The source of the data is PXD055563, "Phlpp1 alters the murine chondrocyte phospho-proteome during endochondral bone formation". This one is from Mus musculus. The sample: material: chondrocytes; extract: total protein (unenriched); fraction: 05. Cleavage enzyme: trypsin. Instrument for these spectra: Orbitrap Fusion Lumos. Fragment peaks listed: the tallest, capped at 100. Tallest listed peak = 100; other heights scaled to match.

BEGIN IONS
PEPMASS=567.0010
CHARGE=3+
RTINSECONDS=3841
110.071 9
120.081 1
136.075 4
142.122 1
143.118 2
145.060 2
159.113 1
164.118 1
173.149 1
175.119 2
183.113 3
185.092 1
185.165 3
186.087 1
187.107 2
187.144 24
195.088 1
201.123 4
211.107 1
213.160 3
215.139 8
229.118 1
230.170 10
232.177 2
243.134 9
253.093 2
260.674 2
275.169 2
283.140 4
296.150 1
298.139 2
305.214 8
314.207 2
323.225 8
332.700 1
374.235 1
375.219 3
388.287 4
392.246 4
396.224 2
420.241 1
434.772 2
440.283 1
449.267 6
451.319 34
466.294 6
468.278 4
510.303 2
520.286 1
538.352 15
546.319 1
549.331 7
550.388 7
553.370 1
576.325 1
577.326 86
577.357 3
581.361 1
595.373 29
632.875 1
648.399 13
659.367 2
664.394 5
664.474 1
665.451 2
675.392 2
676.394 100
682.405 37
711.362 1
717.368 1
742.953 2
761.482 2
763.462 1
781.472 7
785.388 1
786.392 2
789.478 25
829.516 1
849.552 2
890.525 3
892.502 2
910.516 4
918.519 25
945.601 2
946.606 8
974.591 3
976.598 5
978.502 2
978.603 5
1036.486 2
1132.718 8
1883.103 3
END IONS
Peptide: [TMTpro]-SGQVLEVSGSK[TMTpro]
Match probability: 0.99
Not ruled out: none close
Modifications: a TMTpro tag on the N-terminus and a TMTpro tag on K11
Calculated monoisotopic mass: 1697.9809 Da
Backbone bonds with an ion: 10 of 10
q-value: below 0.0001
Protein match: V-type proton ATPase subunit B, brain isoform (Atp6v1b2, P62814)
Protein positions: 83-93
Labelled peaks: int SG (145.060) | int VS-CO (159.113) | int VL-CO (185.165) | int GQ (186.087) | int VS (187.107) | int EV-CO (201.123) | int EV-H2O (211.107) | int VL (213.160) | int LE-CO (215.139) | int EV (229.118) | int LE (243.134) | y2-H2O 2+ (260.674) | intact tag (305.214) | y4-H2O 2+ (332.700) | b1 (392.246) | b2 (449.267) | y1 (451.319) | y2 (538.352) | a3 (549.331) | b3 (577.326) | y3-H2O (577.357) | y3 (595.373) | a4 (648.399) | b4-NH3 (659.367) | y4-H2O (664.394) | b4 (676.394) | y4 (682.405) | a5 (761.482) | y5-H2O (763.462) | y5 (781.472) | b5 (789.478) | a6 (890.525) | y6-H2O (892.502) | y6 (910.516) | b6 (918.519)